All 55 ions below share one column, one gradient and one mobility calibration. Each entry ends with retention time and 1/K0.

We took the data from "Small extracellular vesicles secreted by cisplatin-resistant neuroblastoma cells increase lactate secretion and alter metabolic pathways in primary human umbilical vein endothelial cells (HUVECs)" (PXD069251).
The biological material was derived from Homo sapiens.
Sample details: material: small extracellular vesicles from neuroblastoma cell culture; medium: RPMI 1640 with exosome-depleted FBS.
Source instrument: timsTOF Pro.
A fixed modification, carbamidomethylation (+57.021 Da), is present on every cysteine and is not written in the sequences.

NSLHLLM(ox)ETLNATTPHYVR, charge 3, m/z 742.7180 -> 1/K0 0.987, RT 35.9 min
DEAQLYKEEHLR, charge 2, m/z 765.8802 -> 1/K0 1.023, RT 14.1 min
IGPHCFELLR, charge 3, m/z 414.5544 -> 1/K0 0.736, RT 29.3 min
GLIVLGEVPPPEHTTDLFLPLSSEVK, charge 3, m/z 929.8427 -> 1/K0 1.019, RT 53.4 min
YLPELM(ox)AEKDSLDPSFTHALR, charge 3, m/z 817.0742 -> 1/K0 0.992, RT 36.7 min
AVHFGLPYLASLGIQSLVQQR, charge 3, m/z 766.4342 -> 1/K0 1.045, RT 55.5 min
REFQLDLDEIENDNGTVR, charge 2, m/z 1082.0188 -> 1/K0 1.173, RT 36.5 min
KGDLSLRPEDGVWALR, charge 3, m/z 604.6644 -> 1/K0 0.866, RT 32.4 min
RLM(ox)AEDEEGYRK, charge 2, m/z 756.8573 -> 1/K0 0.992, RT 9.5 min
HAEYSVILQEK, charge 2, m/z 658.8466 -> 1/K0 0.960, RT 20.9 min
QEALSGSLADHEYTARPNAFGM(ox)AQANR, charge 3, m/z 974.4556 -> 1/K0 1.073, RT 25.1 min
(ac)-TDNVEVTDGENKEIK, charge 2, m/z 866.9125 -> 1/K0 1.177, RT 29.1 min
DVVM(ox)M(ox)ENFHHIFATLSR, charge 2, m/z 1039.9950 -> 1/K0 1.176, RT 35.6 min
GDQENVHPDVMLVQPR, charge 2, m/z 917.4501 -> 1/K0 1.106, RT 26.2 min
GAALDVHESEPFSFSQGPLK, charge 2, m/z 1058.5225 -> 1/K0 1.218, RT 36.7 min
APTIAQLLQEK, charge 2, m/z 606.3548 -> 1/K0 0.924, RT 38.2 min
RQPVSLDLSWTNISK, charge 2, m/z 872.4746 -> 1/K0 1.094, RT 37.2 min
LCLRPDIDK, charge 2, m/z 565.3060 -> 1/K0 0.871, RT 20.3 min
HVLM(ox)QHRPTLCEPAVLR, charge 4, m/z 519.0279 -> 1/K0 0.865, RT 19.6 min
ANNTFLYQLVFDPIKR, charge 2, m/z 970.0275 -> 1/K0 1.175, RT 49.6 min
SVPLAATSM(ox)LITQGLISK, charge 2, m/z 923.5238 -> 1/K0 1.208, RT 47.2 min
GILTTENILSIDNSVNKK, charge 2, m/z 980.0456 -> 1/K0 1.236, RT 37.5 min
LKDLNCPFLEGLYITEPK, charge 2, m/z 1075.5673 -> 1/K0 1.228, RT 45.7 min
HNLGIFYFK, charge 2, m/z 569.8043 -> 1/K0 0.900, RT 34.5 min
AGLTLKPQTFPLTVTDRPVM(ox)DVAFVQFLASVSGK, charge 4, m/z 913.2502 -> 1/K0 1.112, RT 56.3 min
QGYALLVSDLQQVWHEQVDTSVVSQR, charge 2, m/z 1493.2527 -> 1/K0 1.395, RT 53.2 min
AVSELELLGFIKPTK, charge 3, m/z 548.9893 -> 1/K0 0.867, RT 45.4 min
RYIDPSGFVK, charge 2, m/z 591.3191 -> 1/K0 0.905, RT 23.8 min
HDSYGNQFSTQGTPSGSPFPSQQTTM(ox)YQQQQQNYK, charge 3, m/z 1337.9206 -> 1/K0 1.092, RT 27.5 min
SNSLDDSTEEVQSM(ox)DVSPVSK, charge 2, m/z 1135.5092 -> 1/K0 1.186, RT 24.6 min
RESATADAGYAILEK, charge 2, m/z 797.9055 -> 1/K0 1.031, RT 22.8 min
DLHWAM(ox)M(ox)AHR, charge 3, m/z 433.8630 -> 1/K0 0.706, RT 13.6 min
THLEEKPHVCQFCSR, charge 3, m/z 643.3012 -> 1/K0 0.875, RT 12.2 min
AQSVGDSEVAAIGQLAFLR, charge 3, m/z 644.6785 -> 1/K0 0.941, RT 50.4 min
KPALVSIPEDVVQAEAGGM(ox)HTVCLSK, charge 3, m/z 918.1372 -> 1/K0 1.108, RT 37.3 min
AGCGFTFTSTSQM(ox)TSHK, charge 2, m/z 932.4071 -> 1/K0 1.187, RT 18.3 min
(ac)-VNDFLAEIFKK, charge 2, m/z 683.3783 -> 1/K0 0.974, RT 52.8 min
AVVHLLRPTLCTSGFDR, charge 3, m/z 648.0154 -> 1/K0 0.869, RT 29.8 min
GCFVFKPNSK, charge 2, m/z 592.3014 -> 1/K0 0.906, RT 16.8 min
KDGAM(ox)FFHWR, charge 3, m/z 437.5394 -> 1/K0 0.748, RT 23.1 min
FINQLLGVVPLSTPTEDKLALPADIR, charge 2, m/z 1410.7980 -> 1/K0 1.400, RT 53.7 min
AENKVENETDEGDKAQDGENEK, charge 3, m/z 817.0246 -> 1/K0 0.897, RT 9.5 min
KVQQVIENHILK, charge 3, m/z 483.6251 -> 1/K0 0.785, RT 18.1 min
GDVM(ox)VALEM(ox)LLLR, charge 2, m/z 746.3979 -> 1/K0 1.003, RT 54.9 min
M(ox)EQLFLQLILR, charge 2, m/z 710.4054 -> 1/K0 0.994, RT 54.9 min
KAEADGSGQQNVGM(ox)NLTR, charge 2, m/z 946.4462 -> 1/K0 1.077, RT 11.4 min
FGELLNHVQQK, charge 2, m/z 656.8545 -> 1/K0 0.986, RT 21.3 min
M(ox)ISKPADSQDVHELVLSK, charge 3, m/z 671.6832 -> 1/K0 0.955, RT 21.2 min
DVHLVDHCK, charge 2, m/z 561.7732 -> 1/K0 0.878, RT 10.0 min
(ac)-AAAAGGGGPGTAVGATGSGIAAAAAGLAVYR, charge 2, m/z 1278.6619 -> 1/K0 1.374, RT 50.8 min
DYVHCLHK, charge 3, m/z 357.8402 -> 1/K0 0.657, RT 10.9 min
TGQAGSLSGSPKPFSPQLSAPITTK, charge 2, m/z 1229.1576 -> 1/K0 1.312, RT 31.2 min
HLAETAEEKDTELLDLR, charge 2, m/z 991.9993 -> 1/K0 1.196, RT 28.0 min
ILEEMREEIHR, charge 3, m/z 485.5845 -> 1/K0 0.758, RT 21.2 min
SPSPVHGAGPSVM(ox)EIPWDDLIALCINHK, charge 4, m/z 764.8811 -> 1/K0 0.983, RT 47.4 min